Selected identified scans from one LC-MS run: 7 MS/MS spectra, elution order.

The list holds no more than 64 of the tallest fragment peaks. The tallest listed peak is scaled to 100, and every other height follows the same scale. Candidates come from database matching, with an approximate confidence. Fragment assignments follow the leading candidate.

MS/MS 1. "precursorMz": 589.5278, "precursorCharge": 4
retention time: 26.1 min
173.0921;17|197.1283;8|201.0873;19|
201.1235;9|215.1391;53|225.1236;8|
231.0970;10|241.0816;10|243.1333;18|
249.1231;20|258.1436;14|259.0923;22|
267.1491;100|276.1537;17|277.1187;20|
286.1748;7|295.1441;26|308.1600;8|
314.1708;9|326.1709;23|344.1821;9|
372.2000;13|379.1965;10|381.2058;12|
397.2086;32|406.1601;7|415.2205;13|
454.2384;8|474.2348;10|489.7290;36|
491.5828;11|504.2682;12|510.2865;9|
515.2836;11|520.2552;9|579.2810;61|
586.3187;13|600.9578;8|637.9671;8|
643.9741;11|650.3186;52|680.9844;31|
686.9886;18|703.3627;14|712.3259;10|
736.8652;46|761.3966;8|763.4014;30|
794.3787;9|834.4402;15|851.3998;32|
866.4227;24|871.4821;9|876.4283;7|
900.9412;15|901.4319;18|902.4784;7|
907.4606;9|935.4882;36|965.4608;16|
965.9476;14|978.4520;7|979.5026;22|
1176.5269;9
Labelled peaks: 276.1537 -> y2, 504.2682 -> y4, 761.3966 -> y6, 381.2058 -> y6(2+), 876.4283 -> y7, 474.2348 -> y8(2+), 1176.5269 -> y10, 736.8652 -> y13(2+), 491.5828 -> y13(3+), 794.3787 -> y14(2+), 851.3998 -> y15(2+), 900.9412 -> y16(2+), 600.9578 -> y16(3+), 965.4608 -> y17(2+), 643.9741 -> y17(3+), 686.9886 -> y18(3+), 295.1441 -> b2, 258.1436 -> y2-H2O, 372.2000 -> y6-H2O(2+), 965.9476 -> b17-H2O(2+), 267.1491 -> a2, 406.1601 -> int FEE
Assignment: FFEEVNDPAKNDADEKVEEK with an M+2 precursor
Est. probability: 99%
Runners-up: none close

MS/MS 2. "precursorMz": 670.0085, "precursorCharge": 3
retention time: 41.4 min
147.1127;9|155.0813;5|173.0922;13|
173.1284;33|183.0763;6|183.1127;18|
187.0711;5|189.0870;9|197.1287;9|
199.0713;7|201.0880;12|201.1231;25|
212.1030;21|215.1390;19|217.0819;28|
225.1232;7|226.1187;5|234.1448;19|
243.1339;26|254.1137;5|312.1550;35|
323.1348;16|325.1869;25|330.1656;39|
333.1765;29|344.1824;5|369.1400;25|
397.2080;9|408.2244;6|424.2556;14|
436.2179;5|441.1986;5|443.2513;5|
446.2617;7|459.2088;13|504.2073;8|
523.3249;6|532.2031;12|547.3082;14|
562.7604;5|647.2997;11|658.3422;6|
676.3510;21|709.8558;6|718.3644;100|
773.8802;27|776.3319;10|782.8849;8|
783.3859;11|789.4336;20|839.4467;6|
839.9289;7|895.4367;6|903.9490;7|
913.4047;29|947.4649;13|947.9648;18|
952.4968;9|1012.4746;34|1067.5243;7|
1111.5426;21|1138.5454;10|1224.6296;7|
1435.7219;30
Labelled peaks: 147.1127 -> y1, 234.1448 -> y2, 397.2080 -> y3, 647.2997 -> y5, 913.4047 -> y7, 1012.4746 -> y8, 1111.5426 -> y9, 1224.6296 -> y10, 1435.7219 -> y12, 718.3644 -> y12(2+), 782.8849 -> y13(2+), 903.9490 -> y15(2+), 947.4649 -> y16(2+), 201.1231 -> b2, 330.1656 -> b3, 443.2513 -> b4, 783.3859 -> b7, 709.8558 -> y12-NH3(2+), 773.8802 -> y13-H2O(2+), 895.4367 -> y15-NH3(2+), 183.1127 -> b2-H2O, 312.1550 -> b3-H2O, 173.1284 -> a2, 189.0870 -> int SE-CO, 199.0713 -> int SE-H2O, 212.1030 -> int PN, 215.1390 -> int EL-CO, 217.0819 -> int SE, 225.1232 -> int EL-H2O, 243.1339 -> int EL, 325.1869 -> int PNL, 424.2556 -> int PNLV, 459.2088 -> int SELE, 523.3249 -> int PNLVV, 947.9648 -> y16(2+) M+1
Assignment: ISELEPNLVVHESYYSK with an M+1 precursor
Est. probability: 99%
Runners-up: none close

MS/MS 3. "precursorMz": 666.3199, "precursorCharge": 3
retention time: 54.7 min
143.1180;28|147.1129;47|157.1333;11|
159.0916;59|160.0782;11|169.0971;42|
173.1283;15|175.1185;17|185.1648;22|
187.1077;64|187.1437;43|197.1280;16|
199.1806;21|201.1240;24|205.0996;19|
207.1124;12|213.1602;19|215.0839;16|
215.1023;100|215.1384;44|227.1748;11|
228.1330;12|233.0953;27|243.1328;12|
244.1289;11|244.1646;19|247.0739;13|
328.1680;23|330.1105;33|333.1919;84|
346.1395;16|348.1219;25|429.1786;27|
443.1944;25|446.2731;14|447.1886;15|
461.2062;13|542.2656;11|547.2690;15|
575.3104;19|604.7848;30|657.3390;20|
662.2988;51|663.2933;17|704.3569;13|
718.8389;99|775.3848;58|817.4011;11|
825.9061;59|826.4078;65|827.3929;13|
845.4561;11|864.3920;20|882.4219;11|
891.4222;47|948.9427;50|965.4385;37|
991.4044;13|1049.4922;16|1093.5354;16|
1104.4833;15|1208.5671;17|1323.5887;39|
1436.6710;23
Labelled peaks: 147.1129 -> y1, 333.1919 -> y2, 446.2731 -> y3, 575.3104 -> y4, 704.3569 -> y5, 864.3920 -> y6, 965.4385 -> y7, 1093.5354 -> y8, 547.2690 -> y8(2+), 1208.5671 -> y9, 604.7848 -> y9(2+), 1323.5887 -> y10, 662.2988 -> y10(2+), 1436.6710 -> y11, 718.8389 -> y11(2+), 775.3848 -> y12(2+), 825.9061 -> y13(2+), 891.4222 -> y14(2+), 948.9427 -> y15(2+), 215.1023 -> b2, 346.1395 -> b3, 447.1886 -> b4, 817.4011 -> y13-NH3(2+), 882.4219 -> y14-H2O(2+), 429.1786 -> b4-H2O, 542.2656 -> b5-H2O, 187.1077 -> a2, 187.1437 -> int TI-CO, 197.1280 -> int TI-H2O, 199.1806 -> int II-CO, 205.0996 -> int MT-CO, 215.0839 -> int MT-H2O, 215.1384 -> int TI, 227.1748 -> int II, 233.0953 -> int MT, 243.1328 -> int EI, 244.1289 -> int DK, 247.0739 -> int DM, 330.1105 -> int DMT-H2O, 348.1219 -> int DMT, 461.2062 -> int DMTI, 159.0916 -> W immonium, 826.4078 -> y13(2+) M+1
Assignment: VDMTIIDDKTC(cam)EEIWK with an M+1 precursor
Est. probability: 99%
Runners-up: none close

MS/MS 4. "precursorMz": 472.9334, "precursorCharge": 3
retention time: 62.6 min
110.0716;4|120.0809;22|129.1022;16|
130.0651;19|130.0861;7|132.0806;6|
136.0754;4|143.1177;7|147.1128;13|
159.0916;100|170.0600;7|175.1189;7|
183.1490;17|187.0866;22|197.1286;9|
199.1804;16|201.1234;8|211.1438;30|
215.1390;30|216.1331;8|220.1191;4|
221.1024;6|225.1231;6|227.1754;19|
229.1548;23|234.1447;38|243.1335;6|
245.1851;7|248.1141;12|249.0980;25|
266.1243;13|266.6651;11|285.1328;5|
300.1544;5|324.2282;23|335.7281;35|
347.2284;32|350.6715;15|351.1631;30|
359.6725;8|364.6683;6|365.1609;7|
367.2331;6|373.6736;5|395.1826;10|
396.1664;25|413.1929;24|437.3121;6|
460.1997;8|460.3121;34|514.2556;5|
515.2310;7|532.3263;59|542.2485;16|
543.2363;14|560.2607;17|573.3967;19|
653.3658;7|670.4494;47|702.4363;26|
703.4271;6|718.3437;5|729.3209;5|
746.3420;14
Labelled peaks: 147.1128 -> y1, 234.1447 -> y2, 347.2284 -> y3, 460.3121 -> y4, 573.3967 -> y5, 670.4494 -> y6, 335.7281 -> y6(2+), 266.1243 -> b2, 413.1929 -> b3, 560.2607 -> b4, 746.3420 -> b5, 373.6736 -> b5(2+), 129.1022 -> y1-H2O, 130.0861 -> y1-NH3, 216.1331 -> y2-H2O, 248.1141 -> b2-H2O, 249.0980 -> b2-NH3, 395.1826 -> b3-H2O, 396.1664 -> b3-NH3, 542.2485 -> b4-H2O, 543.2363 -> b4-NH3, 729.3209 -> b5-NH3, 364.6683 -> b5-H2O(2+), 365.1609 -> b5-NH3(2+), 718.3437 -> a5, 183.1490 -> int PL-CO, 199.1804 -> int LI-CO, 201.1234 -> int LS, 211.1438 -> int PL, 227.1754 -> int LI, 285.1328 -> int HF, 324.2282 -> int PLI, 437.3121 -> int PLIL, 110.0716 -> H immonium, 120.0809 -> F immonium, 159.0916 -> W immonium
Assignment: QHFFWPLILSK with an M+1 precursor
Est. probability: 99%
Runners-up: none close

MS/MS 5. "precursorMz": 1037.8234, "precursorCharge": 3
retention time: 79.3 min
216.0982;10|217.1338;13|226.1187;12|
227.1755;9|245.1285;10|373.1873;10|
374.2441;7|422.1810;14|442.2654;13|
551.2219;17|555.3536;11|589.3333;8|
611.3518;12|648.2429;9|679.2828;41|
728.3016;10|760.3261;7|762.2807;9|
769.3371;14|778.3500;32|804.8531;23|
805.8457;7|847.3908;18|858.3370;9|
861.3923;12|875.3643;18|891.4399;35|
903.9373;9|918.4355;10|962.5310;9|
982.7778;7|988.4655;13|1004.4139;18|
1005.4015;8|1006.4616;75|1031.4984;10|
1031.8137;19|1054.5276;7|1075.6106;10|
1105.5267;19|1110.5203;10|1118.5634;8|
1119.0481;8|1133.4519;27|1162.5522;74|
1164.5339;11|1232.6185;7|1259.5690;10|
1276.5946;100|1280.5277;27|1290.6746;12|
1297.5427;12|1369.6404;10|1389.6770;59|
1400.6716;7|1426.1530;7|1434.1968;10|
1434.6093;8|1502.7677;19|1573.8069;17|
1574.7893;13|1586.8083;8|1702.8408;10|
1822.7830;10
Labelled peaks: 422.1810 -> y3, 551.2219 -> y4, 679.2828 -> y5, 778.3500 -> y6, 891.4399 -> y7, 1006.4616 -> y8, 1105.5267 -> y9, 1162.5522 -> y10, 1276.5946 -> y11, 1389.6770 -> y12, 1502.7677 -> y13, 1573.8069 -> y14, 1702.8408 -> y15, 1118.5634 -> y19(2+), 1369.6404 -> y23(2+), 245.1285 -> b2, 373.1873 -> b3, 648.2429 -> b5, 762.2807 -> b6, 875.3643 -> b7, 1004.4139 -> b8, 1133.4519 -> b9, 1280.5277 -> b10, 769.3371 -> b12(2+), 804.8531 -> b13(2+), 861.3923 -> b14(2+), 1110.5203 -> b19(2+), 988.4655 -> y8-H2O, 1259.5690 -> y11-NH3, 858.3370 -> b7-NH3, 217.1338 -> a2, 1031.4984 -> precursor-H2O(3+), 1031.8137 -> precursor-NH3(3+), 226.1187 -> int PQ, 227.1755 -> int LL, 442.2654 -> int KEAL, 728.3016 -> int PQC(cam)DNI
Assignment: FPQC(cam)DNIEEFKEALLNGVDLVQEC(cam)SR with an M+1 precursor
Est. probability: 95%
Runners-up: none close

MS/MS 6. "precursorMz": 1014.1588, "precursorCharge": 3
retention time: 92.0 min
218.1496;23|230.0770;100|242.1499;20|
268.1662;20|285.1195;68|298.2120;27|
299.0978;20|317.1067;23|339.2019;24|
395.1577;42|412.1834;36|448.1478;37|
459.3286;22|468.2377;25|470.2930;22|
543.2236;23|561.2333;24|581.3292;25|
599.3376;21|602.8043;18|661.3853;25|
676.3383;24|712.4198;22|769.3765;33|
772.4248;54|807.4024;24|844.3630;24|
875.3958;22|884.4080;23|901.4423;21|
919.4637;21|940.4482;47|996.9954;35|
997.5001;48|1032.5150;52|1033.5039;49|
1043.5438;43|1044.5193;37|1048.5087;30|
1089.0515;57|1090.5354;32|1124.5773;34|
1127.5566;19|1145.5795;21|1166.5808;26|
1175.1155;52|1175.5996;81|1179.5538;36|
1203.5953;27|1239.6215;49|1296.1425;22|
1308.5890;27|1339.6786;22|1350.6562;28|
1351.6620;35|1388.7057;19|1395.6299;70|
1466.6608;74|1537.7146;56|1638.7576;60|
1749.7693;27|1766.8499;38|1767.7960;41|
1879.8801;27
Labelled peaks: 218.1496 -> y2, 459.3286 -> y4, 661.3853 -> y6, 919.4637 -> y8, 1048.5087 -> y9, 1179.5538 -> y10, 1308.5890 -> y11, 1395.6299 -> y12, 1466.6608 -> y13, 1537.7146 -> y14, 1638.7576 -> y15, 1879.8801 -> y17, 940.4482 -> y17(2+), 996.9954 -> y18(2+), 1032.5150 -> y19(2+), 1089.0515 -> y20(2+), 1124.5773 -> y21(2+), 1175.1155 -> y22(2+), 1239.6215 -> y23(2+), 1296.1425 -> y24(2+), 1339.6786 -> y25(2+), 230.0770 -> b3, 448.1478 -> b5, 561.2333 -> b6, 772.4248 -> y7-H2O, 1749.7693 -> y16-NH3, 875.3958 -> y16-NH3(2+), 1166.5808 -> y22-NH3(2+), 543.2236 -> b6-H2O, 844.3630 -> b9-H2O, 242.1499 -> int LQ, 298.2120 -> int LAL, 997.5001 -> y18(2+) M+1
Assignment: GGDMSLETALALLQTAASEMEEESDKIAK with an M+2 precursor
Est. probability: 99%
Runners-up: none close

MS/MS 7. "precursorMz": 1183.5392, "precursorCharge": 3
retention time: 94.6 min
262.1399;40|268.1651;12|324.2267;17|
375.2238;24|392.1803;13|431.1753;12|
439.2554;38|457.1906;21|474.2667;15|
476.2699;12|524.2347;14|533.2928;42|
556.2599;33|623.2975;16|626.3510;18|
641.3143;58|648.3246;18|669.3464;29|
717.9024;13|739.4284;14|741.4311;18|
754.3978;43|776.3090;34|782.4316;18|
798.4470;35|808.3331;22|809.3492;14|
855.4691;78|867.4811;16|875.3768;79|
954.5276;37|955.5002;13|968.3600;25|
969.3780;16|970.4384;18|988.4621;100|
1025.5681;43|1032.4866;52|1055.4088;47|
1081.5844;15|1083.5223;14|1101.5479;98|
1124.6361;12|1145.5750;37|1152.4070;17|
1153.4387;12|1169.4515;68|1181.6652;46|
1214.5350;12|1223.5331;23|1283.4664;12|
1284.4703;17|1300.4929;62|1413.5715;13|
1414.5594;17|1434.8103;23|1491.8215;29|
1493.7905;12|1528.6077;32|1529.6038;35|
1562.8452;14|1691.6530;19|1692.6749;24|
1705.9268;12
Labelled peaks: 262.1399 -> y2, 375.2238 -> y3, 476.2699 -> y4, 533.2928 -> y5, 648.3246 -> y6, 1055.4088 -> y9, 1169.4515 -> y10, 1300.4929 -> y11, 1413.5715 -> y12, 1528.6077 -> y13, 1691.6530 -> y14, 776.3090 -> b7, 875.3768 -> b8, 988.4621 -> b9, 1101.5479 -> b10, 1283.4664 -> y11-NH3, 1214.5350 -> y21-NH3(2+), 970.4384 -> b9-H2O, 1083.5223 -> b10-H2O, 324.2267 -> int ILP, 392.1803 -> int DLY, 431.1753 -> int LDSD, 439.2554 -> int PLLD, 457.1906 -> int PETE, 556.2599 -> int PETEV, 641.3143 -> int PLLDSD, 669.3464 -> int PETEVI, 1284.4703 -> y11-NH3 M+1, 1529.6038 -> y13 M+1
Assignment: FGDPETEVILPLLDSDLYDIMNSC(cam)C(cam)DGTLDK with an M+3 precursor
Est. probability: 99%
Runners-up: none close

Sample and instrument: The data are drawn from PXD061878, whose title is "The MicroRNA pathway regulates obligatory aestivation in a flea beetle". The biological material was derived from Psylliodes chrysocephalus. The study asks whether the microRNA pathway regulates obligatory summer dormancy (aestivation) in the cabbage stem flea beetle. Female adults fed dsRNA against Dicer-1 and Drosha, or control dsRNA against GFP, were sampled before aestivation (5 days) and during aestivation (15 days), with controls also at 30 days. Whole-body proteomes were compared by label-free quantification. The sample: material: whole body, adult females (pool of 4). The peptides come from proteins digested with trypsin. Fragmentation by HCD; spectra measured on Q Exactive.